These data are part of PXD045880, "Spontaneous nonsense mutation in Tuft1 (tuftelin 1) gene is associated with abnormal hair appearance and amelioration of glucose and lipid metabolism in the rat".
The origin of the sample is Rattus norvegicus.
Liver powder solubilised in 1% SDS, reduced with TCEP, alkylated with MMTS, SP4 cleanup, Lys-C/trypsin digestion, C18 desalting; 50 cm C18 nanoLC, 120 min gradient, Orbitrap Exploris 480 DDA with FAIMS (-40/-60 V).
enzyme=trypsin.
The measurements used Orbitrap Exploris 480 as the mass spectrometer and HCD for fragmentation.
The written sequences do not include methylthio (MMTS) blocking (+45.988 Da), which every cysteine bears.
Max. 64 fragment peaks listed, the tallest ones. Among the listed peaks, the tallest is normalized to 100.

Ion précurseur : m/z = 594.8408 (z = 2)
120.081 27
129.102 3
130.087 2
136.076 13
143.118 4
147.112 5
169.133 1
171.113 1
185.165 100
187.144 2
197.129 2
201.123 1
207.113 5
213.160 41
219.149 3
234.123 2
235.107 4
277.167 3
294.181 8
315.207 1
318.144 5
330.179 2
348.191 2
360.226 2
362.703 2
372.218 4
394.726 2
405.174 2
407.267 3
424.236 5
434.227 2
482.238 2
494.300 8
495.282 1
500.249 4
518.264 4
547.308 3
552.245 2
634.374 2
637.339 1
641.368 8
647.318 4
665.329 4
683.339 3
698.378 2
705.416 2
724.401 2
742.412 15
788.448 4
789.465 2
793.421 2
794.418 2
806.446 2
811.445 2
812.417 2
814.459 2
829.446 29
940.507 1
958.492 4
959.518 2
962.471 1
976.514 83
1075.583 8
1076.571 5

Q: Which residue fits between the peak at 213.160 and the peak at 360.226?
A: The match is phenylalanine (F): gap 147.066, residue mass 147.068.

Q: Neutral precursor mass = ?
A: M = (m/z − 1.00728) × 2 = 1187.667 Da.

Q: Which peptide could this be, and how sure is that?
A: LVFSTFSLFK
ID confidence: 99%

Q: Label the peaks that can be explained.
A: {"120.081": "F immonium", "129.102": "y1-H2O", "130.087": "y1-NH3", "147.112": "y1", "185.165": "a2", "201.123": "internal SL", "207.113": "internal FS-CO", "213.160": "b2", "235.107": "internal FS", "294.181": "y2", "330.179": "internal FSL-H2O", "348.191": "internal FSL", "360.226": "b3", "362.703": "y6-H2O(2+)", "407.267": "y3", "494.300": "y4", "641.368": "y5", "724.401": "y6-H2O", "742.412": "y6", "811.445": "y7-H2O", "812.417": "y7-NH3", "829.446": "y7", "958.492": "y8-H2O", "976.514": "y8", "1075.583": "y9"}

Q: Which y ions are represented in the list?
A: y1, y2, y3, y4, y5, y6, y7, y8 and y9.

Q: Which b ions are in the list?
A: b2 and b3.

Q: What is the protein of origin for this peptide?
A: Steroid 17-alpha-hydroxylase/17,20 lyase (Cyp17a1, P11715), residues 127 to 136.